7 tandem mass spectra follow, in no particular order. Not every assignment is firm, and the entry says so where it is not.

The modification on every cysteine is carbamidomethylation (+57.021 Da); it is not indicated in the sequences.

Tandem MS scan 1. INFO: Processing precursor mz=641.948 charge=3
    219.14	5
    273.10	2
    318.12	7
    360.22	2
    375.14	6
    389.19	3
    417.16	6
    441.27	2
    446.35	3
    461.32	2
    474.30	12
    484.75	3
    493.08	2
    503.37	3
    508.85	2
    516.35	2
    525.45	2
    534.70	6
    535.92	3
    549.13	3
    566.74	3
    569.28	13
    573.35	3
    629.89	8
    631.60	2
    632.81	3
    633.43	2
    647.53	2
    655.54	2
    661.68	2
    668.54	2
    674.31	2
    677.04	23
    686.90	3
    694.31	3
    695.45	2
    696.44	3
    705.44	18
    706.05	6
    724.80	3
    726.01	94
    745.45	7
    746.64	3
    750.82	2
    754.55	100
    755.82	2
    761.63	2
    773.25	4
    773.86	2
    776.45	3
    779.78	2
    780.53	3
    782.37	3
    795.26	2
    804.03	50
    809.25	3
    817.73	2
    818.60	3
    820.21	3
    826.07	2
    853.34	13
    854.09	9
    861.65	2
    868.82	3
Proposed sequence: AFVVGPAPAPSHHS(ph)S(ph)FR
Confidence: 0.45
Close rivals: AFVVGPAPAPS(ph)HHS(ph)SFR, probability 0.25; AFVVGPAPAPS(ph)HHSS(ph)FR, probability 0.25
Positional isomers that this scan does not fully resolve.
Peak labels (top candidate):
    219.14	5 b_2
    273.10	2 none
    318.12	7 b_3
    360.22	2 none
    375.14	6 none
    389.19	3 none
    417.16	6 b_4
    441.27	2 none
    446.35	3 none
    461.32	2 none
    474.30	12 b_5
    484.75	3 none
    493.08	2 none
    503.37	3 none
    508.85	2 none
    516.35	2 none
    525.45	2 none
    534.70	6 none
    535.92	3 none
    549.13	3 none
    566.74	3 none
    569.28	13 y_15+++
    573.35	3 none
    629.89	8 none
    631.60	2 none
    632.81	3 none
    633.43	2 none
    647.53	2 none
    655.54	2 none
    661.68	2 none
    668.54	2 none
    674.31	2 none
    677.04	23 y_12-H3PO4++ or y_11++
    686.90	3 none
    694.31	3 none
    695.45	2 none
    696.44	3 none
    705.44	18 y_13-H3PO4++
    706.05	6 none
    724.80	3 none
    726.01	94 y_12++
    745.45	7 none
    746.64	3 none
    750.82	2 none
    754.55	100 y_13++
    755.82	2 none
    761.63	2 none
    773.25	4 none
    773.86	2 none
    776.45	3 none
    779.78	2 none
    780.53	3 none
    782.37	3 none
    795.26	2 none
    804.03	50 y_14++
    809.25	3 none
    817.73	2 none
    818.60	3 none
    820.21	3 none
    826.07	2 none
    853.34	13 y_15++
    854.09	9 none
    861.65	2 none
    868.82	3 none

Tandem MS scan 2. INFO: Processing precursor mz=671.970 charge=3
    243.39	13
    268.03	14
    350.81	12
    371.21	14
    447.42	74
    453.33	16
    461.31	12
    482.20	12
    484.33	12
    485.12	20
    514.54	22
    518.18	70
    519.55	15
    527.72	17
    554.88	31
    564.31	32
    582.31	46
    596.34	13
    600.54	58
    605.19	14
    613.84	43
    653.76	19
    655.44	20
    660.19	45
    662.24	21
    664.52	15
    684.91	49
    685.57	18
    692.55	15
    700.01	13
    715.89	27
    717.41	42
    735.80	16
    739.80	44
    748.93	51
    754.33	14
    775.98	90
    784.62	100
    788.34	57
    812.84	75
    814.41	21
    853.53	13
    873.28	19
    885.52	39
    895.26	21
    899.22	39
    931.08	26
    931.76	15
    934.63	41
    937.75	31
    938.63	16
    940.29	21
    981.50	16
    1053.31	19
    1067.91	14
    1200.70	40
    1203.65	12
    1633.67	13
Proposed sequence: RASQTGDSAS(ph)NAAAGAAGTAAK
Confidence: 0.40
Close rivals: RASQTGDS(ph)ASNAAAGAAGTAAK, probability 0.35; RAS(ph)QTGDSASNAAAGAAGTAAK, probability 0.15; RASQT(ph)GDSASNAAAGAAGTAAK, probability 0.10
Positional isomers that this scan does not fully resolve.
Peak labels (top candidate):
    243.39	13 none
    268.03	14 none
    350.81	12 none
    371.21	14 none
    447.42	74 y_5
    453.33	16 none
    461.31	12 none
    482.20	12 none
    484.33	12 none
    485.12	20 none
    514.54	22 none
    518.18	70 y_6
    519.55	15 none
    527.72	17 none
    554.88	31 none
    564.31	32 none
    582.31	46 none
    596.34	13 none
    600.54	58 none
    605.19	14 b_12-NH3++ or b_12-H2O++
    613.84	43 b_12++
    653.76	19 none
    655.44	20 none
    660.19	45 none
    662.24	21 none
    664.52	15 b_15-H3PO4++
    684.91	49 b_14++
    685.57	18 none
    692.55	15 none
    700.01	13 b_16-H3PO4++
    715.89	27 none
    717.41	42 y_9
    735.80	16 y_17++
    739.80	44 b_16-H2O++
    748.93	51 b_16++
    754.33	14 none
    775.98	90 none
    784.62	100 b_17++
    788.34	57 y_10
    812.84	75 b_18++
    814.41	21 b_19-H3PO4++
    853.53	13 none
    873.28	19 none
    885.52	39 b_21-H3PO4++
    895.26	21 none
    899.22	39 b_20++
    931.08	26 none
    931.76	15 none
    934.63	41 b_21++
    937.75	31 none
    938.63	16 none
    940.29	21 none
    981.50	16 none
    1053.31	19 none
    1067.91	14 none
    1200.70	40 none
    1203.65	12 none
    1633.67	13 none

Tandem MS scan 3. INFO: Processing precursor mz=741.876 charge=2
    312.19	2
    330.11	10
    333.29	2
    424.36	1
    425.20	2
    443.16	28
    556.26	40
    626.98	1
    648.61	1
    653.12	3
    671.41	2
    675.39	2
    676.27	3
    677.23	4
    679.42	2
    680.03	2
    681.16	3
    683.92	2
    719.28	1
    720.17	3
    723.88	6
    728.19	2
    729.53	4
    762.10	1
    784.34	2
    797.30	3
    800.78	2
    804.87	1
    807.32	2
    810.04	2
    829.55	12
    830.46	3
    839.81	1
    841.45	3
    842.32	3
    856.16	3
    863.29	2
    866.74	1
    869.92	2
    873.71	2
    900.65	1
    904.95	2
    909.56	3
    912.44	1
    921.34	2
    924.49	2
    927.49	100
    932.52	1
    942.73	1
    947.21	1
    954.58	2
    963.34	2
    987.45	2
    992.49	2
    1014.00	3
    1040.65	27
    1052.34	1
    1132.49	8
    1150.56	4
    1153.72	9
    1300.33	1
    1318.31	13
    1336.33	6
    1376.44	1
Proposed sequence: (ac)-STVLLPSGS(ph)SVSVK
Confidence: 0.65
Close rivals: (ac)-STVLLPSGSS(ph)VSVK, probability 0.15; (ac)-STVLLPS(ph)GSSVSVK, probability 0.15
Positional isomers that this scan does not fully resolve.
Peak labels (top candidate):
    312.19	2 none
    330.11	10 b_3
    333.29	2 none
    424.36	1 none
    425.20	2 none
    443.16	28 b_4
    556.26	40 b_5
    626.98	1 none
    648.61	1 none
    653.12	3 none
    671.41	2 none
    675.39	2 none
    676.27	3 none
    677.23	4 y_13++
    679.42	2 none
    680.03	2 none
    681.16	3 none
    683.92	2 none
    719.28	1 none
    720.17	3 none
    723.88	6 none
    728.19	2 none
    729.53	4 none
    762.10	1 none
    784.34	2 none
    797.30	3 b_8
    800.78	2 none
    804.87	1 none
    807.32	2 none
    810.04	2 none
    829.55	12 y_9-H3PO4
    830.46	3 none
    839.81	1 none
    841.45	3 none
    842.32	3 none
    856.16	3 none
    863.29	2 none
    866.74	1 none
    869.92	2 none
    873.71	2 none
    900.65	1 none
    904.95	2 none
    909.56	3 none
    912.44	1 none
    921.34	2 none
    924.49	2 none
    927.49	100 y_9
    932.52	1 none
    942.73	1 none
    947.21	1 none
    954.58	2 none
    963.34	2 none
    987.45	2 none
    992.49	2 none
    1014.00	3 none
    1040.65	27 y_10
    1052.34	1 none
    1132.49	8 b_11-H2O
    1150.56	4 b_11
    1153.72	9 y_11
    1300.33	1 none
    1318.31	13 none
    1336.33	6 none
    1376.44	1 none

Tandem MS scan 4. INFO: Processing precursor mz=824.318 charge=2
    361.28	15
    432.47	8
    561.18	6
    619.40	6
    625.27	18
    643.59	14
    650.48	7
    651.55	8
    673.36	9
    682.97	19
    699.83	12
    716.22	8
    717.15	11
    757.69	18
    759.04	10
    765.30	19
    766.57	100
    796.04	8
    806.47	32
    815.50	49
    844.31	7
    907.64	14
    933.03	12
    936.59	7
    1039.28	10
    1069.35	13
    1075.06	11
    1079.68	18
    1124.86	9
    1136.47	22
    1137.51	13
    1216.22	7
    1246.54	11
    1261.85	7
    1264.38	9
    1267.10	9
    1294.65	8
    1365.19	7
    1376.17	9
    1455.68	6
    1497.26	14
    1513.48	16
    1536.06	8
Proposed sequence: S(ph)VSGTGGDAAM(ox)GEAADR
Confidence: 0.75
Close rivals: SVS(ph)GTGGDAAM(ox)GEAADR, probability 0.20
Positional isomers that this scan does not fully resolve.
Peak labels (top candidate):
    361.28	15 y_3
    432.47	8 y_4
    561.18	6 y_5
    619.40	6 y_13++
    625.27	18 none
    643.59	14 none
    650.48	7 none
    651.55	8 none
    673.36	9 none
    682.97	19 none
    699.83	12 none
    716.22	8 none
    717.15	11 none
    757.69	18 none
    759.04	10 none
    765.30	19 y_7
    766.57	100 none
    796.04	8 none
    806.47	32 none
    815.50	49 parent-H2O++
    844.31	7 none
    907.64	14 y_9
    933.03	12 none
    936.59	7 none
    1039.28	10 none
    1069.35	13 b_12-H2O
    1075.06	11 none
    1079.68	18 y_11
    1124.86	9 none
    1136.47	22 y_12
    1137.51	13 y_12 M+1
    1216.22	7 none
    1246.54	11 none
    1261.85	7 none
    1264.38	9 none
    1267.10	9 none
    1294.65	8 y_14
    1365.19	7 none
    1376.17	9 none
    1455.68	6 b_16-H2O
    1497.26	14 none
    1513.48	16 none
    1536.06	8 none

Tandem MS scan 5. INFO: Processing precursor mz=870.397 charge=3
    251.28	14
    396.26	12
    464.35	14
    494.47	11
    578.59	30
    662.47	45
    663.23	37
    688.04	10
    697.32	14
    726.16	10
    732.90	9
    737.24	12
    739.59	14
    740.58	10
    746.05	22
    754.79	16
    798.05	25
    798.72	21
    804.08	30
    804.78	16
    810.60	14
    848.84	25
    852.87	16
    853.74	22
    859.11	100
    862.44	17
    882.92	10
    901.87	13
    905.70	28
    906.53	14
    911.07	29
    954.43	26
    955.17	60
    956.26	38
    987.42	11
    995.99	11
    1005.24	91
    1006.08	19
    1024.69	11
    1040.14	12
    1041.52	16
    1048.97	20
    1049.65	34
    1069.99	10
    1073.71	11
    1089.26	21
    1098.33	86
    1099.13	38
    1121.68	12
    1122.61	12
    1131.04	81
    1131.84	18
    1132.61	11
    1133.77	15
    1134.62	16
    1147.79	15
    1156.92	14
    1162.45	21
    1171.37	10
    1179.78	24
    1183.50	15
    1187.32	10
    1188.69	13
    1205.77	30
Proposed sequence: REFPYT(ph)MLGAFGRAGADAAGM(ox)PAR
Confidence: 0.35
Close rivals: REFPY(ph)TMLGAFGRAGADAAGM(ox)PAR, probability 0.30; REFPY(ph)TM(ox)LGAFGRAGADAAGMPAR, probability 0.20
Positional isomers that this scan does not fully resolve.
Peak labels (top candidate):
    251.28	14 none
    396.26	12 none
    464.35	14 none
    494.47	11 none
    578.59	30 none
    662.47	45 none
    663.23	37 none
    688.04	10 none
    697.32	14 b_11++
    726.16	10 b_12++
    732.90	9 none
    737.24	12 none
    739.59	14 none
    740.58	10 none
    746.05	22 none
    754.79	16 b_13-H3PO4++
    798.05	25 none
    798.72	21 none
    804.08	30 b_13++
    804.78	16 none
    810.60	14 none
    848.84	25 none
    852.87	16 none
    853.74	22 none
    859.11	100 b_15-H2O++
    862.44	17 none
    882.92	10 none
    901.87	13 none
    905.70	28 none
    906.53	14 none
    911.07	29 none
    954.43	26 none
    955.17	60 none
    956.26	38 none
    987.42	11 b_7-H2O or b_18-H2O++
    995.99	11 none
    1005.24	91 b_7
    1006.08	19 b_7 M+1
    1024.69	11 none
    1040.14	12 none
    1041.52	16 none
    1048.97	20 none
    1049.65	34 none
    1069.99	10 none
    1073.71	11 none
    1089.26	21 y_21++
    1098.33	86 none
    1099.13	38 none
    1121.68	12 none
    1122.61	12 none
    1131.04	81 none
    1131.84	18 none
    1132.61	11 none
    1133.77	15 b_22-H3PO4++ or b_21++
    1134.62	16 none
    1147.79	15 none
    1156.92	14 none
    1162.45	21 y_22++
    1171.37	10 none
    1179.78	24 none
    1183.50	15 none
    1187.32	10 none
    1188.69	13 none
    1205.77	30 none

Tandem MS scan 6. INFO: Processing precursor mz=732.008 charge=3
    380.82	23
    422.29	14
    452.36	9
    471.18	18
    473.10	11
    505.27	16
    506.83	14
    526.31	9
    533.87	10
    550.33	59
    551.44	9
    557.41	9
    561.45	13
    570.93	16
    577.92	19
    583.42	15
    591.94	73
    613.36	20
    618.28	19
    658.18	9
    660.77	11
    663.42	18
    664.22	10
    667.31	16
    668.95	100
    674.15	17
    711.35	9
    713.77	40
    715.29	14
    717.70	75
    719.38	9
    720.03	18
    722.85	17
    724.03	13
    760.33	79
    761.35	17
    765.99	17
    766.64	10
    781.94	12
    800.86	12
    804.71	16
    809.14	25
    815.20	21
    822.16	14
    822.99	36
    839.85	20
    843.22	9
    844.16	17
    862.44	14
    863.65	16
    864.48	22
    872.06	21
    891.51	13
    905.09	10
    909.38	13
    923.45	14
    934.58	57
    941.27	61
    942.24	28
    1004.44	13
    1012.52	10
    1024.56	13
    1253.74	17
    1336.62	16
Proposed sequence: AAALS(ph)AGM(ox)TAAHLATPLPT(ph)PR
Confidence: 0.90
Close rivals: AAALSAGM(ox)TAAHLAT(ph)PLPT(ph)PR, probability 0.05
Positional isomers that this scan does not fully resolve.
Calculated mass: 2193.0055 Da
Explained intensity: 59%
Peak labels (top candidate):
    380.82	23 y_6++
    422.29	14 b_10-H3PO4++
    452.36	9 y_4-H3PO4
    471.18	18 b_10++
    473.10	11 none
    505.27	16 none
    506.83	14 b_11++
    526.31	9 b_12-H3PO4++
    533.87	10 none
    550.33	59 y_4
    551.44	9 y_4 M+1
    557.41	9 none
    561.45	13 none
    570.93	16 none
    577.92	19 none
    583.42	15 none
    591.94	73 y_10++
    613.36	20 none
    618.28	19 b_14-H3PO4++ or y_11-H2O++
    658.18	9 none
    660.77	11 none
    663.42	18 y_5
    664.22	10 none
    667.31	16 b_14++
    668.95	100 b_15-H3PO4++
    674.15	17 none
    711.35	9 none
    713.77	40 y_13++
    715.29	14 none
    717.70	75 b_15++ or b_16-H3PO4++
    719.38	9 none
    720.03	18 none
    722.85	17 none
    724.03	13 none
    760.33	79 y_6
    761.35	17 y_6 M+1
    765.99	17 none
    766.64	10 b_16++ or y_15-H3PO4++
    781.94	12 none
    800.86	12 none
    804.71	16 none
    809.14	25 none
    815.20	21 none
    822.16	14 none
    822.99	36 b_17++
    839.85	20 none
    843.22	9 none
    844.16	17 none
    862.44	14 none
    863.65	16 none
    864.48	22 none
    872.06	21 none
    891.51	13 none
    905.09	10 none
    909.38	13 none
    923.45	14 none
    934.58	57 y_17++
    941.27	61 b_10
    942.24	28 b_10 M+1
    1004.44	13 none
    1012.52	10 b_11
    1024.56	13 none
    1253.74	17 y_11
    1336.62	16 b_15-H3PO4

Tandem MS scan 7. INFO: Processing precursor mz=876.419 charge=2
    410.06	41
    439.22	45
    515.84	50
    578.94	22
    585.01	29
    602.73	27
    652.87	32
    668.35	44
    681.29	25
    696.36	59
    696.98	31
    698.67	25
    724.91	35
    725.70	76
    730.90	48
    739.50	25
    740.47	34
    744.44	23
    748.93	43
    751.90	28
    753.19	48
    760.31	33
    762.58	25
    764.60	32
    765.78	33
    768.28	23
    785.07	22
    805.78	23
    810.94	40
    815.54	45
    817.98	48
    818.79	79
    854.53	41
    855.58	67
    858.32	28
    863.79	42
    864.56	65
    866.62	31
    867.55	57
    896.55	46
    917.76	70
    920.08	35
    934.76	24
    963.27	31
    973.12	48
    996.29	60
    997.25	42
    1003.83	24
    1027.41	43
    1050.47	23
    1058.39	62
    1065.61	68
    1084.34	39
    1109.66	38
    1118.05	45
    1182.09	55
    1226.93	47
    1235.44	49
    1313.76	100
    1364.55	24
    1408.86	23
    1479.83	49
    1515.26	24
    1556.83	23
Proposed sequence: VSLDAAS(ph)AAAAVGAASSPR
Confidence: 0.70
Close rivals: VS(ph)LDAASAAAAVGAASSPR, probability 0.15; VSLDAASAAAAVGAASS(ph)PR, probability 0.05
Positional isomers that this scan does not fully resolve.
Peak labels (top candidate):
    410.06	41 none
    439.22	45 none
    515.84	50 none
    578.94	22 none
    585.01	29 y_14-H3PO4++
    602.73	27 none
    652.87	32 none
    668.35	44 none
    681.29	25 none
    696.36	59 none
    696.98	31 none
    698.67	25 none
    724.91	35 none
    725.70	76 none
    730.90	48 none
    739.50	25 none
    740.47	34 none
    744.44	23 y_8
    748.93	43 none
    751.90	28 none
    753.19	48 none
    760.31	33 none
    762.58	25 none
    764.60	32 none
    765.78	33 none
    768.28	23 b_9-H3PO4
    785.07	22 none
    805.78	23 none
    810.94	40 none
    815.54	45 y_9
    817.98	48 none
    818.79	79 none
    854.53	41 none
    855.58	67 none
    858.32	28 none
    863.79	42 none
    864.56	65 none
    866.62	31 none
    867.55	57 parent-H2O++
    896.55	46 none
    917.76	70 none
    920.08	35 none
    934.76	24 none
    963.27	31 none
    973.12	48 none
    996.29	60 none
    997.25	42 none
    1003.83	24 none
    1027.41	43 none
    1050.47	23 none
    1058.39	62 none
    1065.61	68 none
    1084.34	39 none
    1109.66	38 none
    1118.05	45 none
    1182.09	55 none
    1226.93	47 none
    1235.44	49 b_14
    1313.76	100 none
    1364.55	24 none
    1408.86	23 none
    1479.83	49 b_18-H3PO4
    1515.26	24 none
    1556.83	23 none

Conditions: Phosphopeptide-enriched digests of Chlamydomonas cells analysed by LC-MS/MS on an LTQ Orbitrap. The digesting enzyme was trypsin. The mass spectrometer used for acquisition was LTQ Orbitrap. MS2 resolution: low (0.5 m/z tolerance).